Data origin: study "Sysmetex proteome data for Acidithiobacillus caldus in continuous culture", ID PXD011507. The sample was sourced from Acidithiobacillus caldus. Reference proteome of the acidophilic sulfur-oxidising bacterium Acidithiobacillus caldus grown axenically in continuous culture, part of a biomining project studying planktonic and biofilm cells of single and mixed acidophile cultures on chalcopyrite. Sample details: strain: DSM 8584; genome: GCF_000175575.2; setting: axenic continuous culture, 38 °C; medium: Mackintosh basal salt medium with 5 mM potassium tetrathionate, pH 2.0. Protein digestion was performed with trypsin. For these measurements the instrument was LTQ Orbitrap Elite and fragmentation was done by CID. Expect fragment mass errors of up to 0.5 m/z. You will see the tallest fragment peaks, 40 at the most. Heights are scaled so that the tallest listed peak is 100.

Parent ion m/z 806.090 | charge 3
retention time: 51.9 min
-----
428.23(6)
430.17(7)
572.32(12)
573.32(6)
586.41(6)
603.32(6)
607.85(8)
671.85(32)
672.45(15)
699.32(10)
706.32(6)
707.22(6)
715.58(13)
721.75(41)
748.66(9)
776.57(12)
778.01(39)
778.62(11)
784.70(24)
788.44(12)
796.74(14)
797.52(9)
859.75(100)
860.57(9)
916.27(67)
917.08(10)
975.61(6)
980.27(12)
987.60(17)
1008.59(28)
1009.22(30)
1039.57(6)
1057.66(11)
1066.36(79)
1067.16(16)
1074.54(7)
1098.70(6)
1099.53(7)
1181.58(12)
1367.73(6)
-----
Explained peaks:
y9	987.60
y10++	572.32
y11++	607.85
y12++	671.85
y13++	721.75
y14++	778.01
y15++	859.75
y16++	916.27
y17++	980.27
y18++	1008.59
y19++	1066.36
b6	586.41
b7	699.32
b9	975.61
b10	1074.54
b13++	715.58
b13-H2O++	706.32
a5	430.17
Ranking:
1. DGLDGQLYLVQARPETVASQQK 0.99
Elemental formula: C104H170N30O36 | Monoisotopic mass: 2415.2394 Da | Share of listed intensity explained: 67% | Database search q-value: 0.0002 | Neutral mass: 2415.248 Da